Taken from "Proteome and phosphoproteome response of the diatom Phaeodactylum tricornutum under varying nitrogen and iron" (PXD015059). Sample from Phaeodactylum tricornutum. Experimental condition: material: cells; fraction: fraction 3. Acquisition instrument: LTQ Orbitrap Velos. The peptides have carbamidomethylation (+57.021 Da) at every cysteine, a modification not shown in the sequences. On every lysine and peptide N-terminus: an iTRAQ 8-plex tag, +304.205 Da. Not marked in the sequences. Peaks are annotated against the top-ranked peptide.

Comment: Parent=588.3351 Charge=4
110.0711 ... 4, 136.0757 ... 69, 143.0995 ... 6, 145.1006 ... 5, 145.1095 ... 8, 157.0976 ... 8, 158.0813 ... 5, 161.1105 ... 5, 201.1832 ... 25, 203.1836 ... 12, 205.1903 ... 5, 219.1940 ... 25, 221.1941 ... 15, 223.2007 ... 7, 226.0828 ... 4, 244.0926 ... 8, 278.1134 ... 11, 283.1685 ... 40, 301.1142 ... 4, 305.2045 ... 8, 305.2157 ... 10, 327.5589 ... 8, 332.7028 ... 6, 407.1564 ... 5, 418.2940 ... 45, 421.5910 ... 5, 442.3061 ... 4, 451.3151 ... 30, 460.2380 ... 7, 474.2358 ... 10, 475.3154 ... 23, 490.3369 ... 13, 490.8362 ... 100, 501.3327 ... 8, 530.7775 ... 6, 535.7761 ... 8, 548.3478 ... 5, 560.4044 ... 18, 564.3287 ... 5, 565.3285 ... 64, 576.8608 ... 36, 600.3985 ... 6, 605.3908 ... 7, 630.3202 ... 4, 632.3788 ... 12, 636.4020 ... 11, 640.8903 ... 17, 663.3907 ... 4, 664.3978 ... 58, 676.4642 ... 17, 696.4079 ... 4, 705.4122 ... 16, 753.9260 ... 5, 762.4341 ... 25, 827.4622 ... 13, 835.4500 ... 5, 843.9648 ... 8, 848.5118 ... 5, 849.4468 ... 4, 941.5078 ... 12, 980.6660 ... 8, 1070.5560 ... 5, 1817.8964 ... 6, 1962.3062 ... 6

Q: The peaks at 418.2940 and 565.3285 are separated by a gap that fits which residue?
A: Measured gap 147.0345 versus residue mass 147.0354: a match to methionine (M) with oxidation.

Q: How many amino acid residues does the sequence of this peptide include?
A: 12 amino acid residues.

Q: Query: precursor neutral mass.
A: Take the m/z, subtract 1.00728, multiply what remains by 4, and you get 2349.311 Da.

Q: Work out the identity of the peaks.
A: 136.0757 immonium Y, 226.0828 NE-H2O internal, 244.0926 NE internal, 278.1134 YN internal, 301.1142 QGD internal, 305.2157 whole tag, 327.5589 y3 3+, 407.1564 YNE internal, 418.2940 b1, 442.3061 y2 2+, 451.3151 y1, 490.8362 y3 2+, 501.3327 b2-CH4SO, 548.3478 y4 2+, 565.3285 b2, 576.8608 y5 2+, 600.3985 b3-CH4SO, 632.3788 y6-NH3 2+, 636.4020 a3, 640.8903 y6 2+, 664.3978 b3, 696.4079 y7-H2O 2+, 705.4122 y7 2+, 753.9260 y8-NH3 2+, 762.4341 y8 2+, 827.4622 b4, 835.4500 y9-NH3 2+, 843.9648 y9 2+, 941.5078 b5, 980.6660 y3, 1070.5560 b6

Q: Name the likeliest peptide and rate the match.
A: LM[Oxidation]VYNEQGDPKK
Confidence: near certain

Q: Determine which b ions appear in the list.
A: b1, b2, b3, b4, b5 and b6.

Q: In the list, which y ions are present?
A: y1, y2, y3, y4, y5, y6, y7, y8 and y9.